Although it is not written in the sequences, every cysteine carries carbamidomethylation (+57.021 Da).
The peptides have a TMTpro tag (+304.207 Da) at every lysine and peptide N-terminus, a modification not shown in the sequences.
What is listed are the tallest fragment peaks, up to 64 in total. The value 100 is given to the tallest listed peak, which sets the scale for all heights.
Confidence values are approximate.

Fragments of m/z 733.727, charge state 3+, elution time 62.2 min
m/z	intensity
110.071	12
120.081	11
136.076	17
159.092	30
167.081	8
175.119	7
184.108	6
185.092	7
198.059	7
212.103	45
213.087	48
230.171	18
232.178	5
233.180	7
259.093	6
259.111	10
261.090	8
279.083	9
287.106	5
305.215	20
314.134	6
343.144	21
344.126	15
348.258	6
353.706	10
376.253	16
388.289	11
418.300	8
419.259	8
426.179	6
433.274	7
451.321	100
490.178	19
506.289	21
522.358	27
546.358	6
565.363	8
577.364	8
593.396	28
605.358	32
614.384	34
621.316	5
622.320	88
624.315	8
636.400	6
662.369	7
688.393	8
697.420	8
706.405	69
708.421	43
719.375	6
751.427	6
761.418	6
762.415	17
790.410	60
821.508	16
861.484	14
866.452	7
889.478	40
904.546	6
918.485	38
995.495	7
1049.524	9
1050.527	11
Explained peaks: y1 at 451.321 | y2 at 522.358 | y3 at 593.396 | y4 at 708.421 | y5 at 821.508 | b1 at 376.253 | b3 at 622.320 | b4 at 719.375 | b5 at 790.410 | b6 at 889.478 | a1 at 348.258 | a5 at 762.415 | a6 at 861.484 | internal MDP at 344.126 | internal PNM[+15.9949]M at 490.178 | cleaved tag at 305.215
Peptide: AMDPAVPNM[+15.9949]MIDAAK
P(correct): 70%
Not ruled out: AMDPAVPNMM[+15.9949]IDAAK 20%
Protein match: Protein diaphanous homolog 1 (DIAPH1, O60610) | Position in protein: 247-261 | Precursor neutral mass: 2198.159 Da

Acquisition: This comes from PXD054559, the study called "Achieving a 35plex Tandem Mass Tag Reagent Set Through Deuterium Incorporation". The material is from Homo sapiens. Sample details: material: cells. Proteolytic enzyme: trypsin. These are HCD spectra.